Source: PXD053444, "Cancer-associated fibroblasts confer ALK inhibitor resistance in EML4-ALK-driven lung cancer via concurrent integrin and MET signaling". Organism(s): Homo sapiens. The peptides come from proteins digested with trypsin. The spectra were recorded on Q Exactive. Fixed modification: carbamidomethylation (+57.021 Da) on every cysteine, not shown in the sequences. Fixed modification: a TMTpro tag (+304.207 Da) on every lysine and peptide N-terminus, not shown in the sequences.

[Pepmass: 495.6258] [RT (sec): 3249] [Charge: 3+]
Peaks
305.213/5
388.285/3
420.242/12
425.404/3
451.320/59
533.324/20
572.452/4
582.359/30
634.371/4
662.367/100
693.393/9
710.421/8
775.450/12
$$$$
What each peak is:
* 451.32 = y1
* 582.36 = y2
* 710.42 = y3
* 420.24 = b1
* 533.32 = b2
* 662.37 = b3
* 775.45 = b4
* 693.39 = y3-NH3
* 634.37 = a3
* 305.21 = cleaved tag
Best candidate: DLEIQMK [0.99]
Modified residues: only the fixed ones; Precursor mass error: -0.7 ppm; Protein match: ADP-ribosylation factor GTPase-activating protein 3 (ARFGAP3, Q9NP61); Residues whose order the peaks leave open: none